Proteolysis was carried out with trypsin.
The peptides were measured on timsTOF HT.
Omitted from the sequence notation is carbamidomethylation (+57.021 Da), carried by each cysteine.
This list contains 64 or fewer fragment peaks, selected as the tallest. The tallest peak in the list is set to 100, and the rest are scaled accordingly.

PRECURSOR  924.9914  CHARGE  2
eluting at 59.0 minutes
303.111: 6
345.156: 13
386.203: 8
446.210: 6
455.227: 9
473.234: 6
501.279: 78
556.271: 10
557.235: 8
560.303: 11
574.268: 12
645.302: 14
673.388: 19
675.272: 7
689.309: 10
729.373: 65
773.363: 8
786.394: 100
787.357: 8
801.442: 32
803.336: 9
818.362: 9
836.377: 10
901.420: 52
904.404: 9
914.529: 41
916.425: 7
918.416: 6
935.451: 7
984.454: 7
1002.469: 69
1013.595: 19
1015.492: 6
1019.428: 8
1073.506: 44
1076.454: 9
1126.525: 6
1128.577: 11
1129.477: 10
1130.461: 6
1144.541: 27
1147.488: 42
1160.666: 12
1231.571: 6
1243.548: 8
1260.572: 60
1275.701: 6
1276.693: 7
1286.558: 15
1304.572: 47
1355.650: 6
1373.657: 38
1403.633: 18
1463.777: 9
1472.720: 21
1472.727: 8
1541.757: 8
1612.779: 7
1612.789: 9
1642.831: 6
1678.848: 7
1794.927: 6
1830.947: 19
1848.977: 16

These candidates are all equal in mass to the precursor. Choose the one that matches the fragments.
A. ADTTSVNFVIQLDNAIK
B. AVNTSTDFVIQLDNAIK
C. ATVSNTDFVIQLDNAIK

Answer: B
Matched ions (b and y): 9 for A, 14 for B and 11 for C.

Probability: 99%
Fragment matches: {"386.203": "b4", "455.227": "b5-H2O", "473.234": "b5", "556.271": "b6-H2O", "560.303": "y5", "673.388": "y6", "689.309": "b7", "801.442": "y7", "818.362": "b8-H2O", "836.377": "b8", "914.529": "y8", "918.416": "b9-NH3", "935.451": "b9", "1013.595": "y9", "1160.666": "y10", "1275.701": "y11", "1276.693": "y11 iso1", "1463.777": "y13", "1678.848": "y15", "1848.977": "parent"}